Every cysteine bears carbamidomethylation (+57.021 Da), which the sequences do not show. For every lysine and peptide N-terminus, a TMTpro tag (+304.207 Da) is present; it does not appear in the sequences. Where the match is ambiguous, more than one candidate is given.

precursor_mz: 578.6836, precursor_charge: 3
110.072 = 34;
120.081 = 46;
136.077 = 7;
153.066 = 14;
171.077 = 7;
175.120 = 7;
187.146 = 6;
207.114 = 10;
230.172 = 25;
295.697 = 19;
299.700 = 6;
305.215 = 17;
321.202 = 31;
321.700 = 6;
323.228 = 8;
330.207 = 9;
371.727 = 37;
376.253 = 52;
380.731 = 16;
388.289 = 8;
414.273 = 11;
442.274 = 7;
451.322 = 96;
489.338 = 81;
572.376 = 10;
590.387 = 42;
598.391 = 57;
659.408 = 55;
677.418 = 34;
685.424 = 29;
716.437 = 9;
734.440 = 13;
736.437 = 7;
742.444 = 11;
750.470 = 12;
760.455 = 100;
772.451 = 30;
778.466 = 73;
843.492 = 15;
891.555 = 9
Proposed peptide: AITSTLASSFK
Estimated confidence: confident
Alternative assignments: none
Modified residues: only the fixed ones
Elemental formula: C66[13C]14H134N14[15N]4O23
Calculated monoisotopic mass: 1733.0220 Da
Precursor error: +4.0 ppm
Intensity explained: 72%
Bond coverage: 10 of 10
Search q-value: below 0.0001
From protein: Glutamate receptor ionotropic, NMDA 1 (Grin1, P35438)
Position in protein: 882-892
Taxon: Mus musculus
Neutral mass: 1733.029 Da
Identified fragments: b5-H2O (760.455), y1 (451.322), b2 (489.338), b5 (778.466), y2 (598.391), b4-H2O (659.408), b1 (376.253), imm(F) (120.081), b3 (590.387), b4 (677.418), y4 (772.451), y3 (685.424), intact tag (305.215), y5 (843.492), a5 (750.470), b3-H2O (572.376), b6 (891.555), y2++ (299.700)

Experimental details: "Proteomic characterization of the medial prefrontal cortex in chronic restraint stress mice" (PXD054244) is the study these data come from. organism=Mus musculus. The peptides result from digestion with trypsin. Which instrument? Orbitrap Fusion Lumos.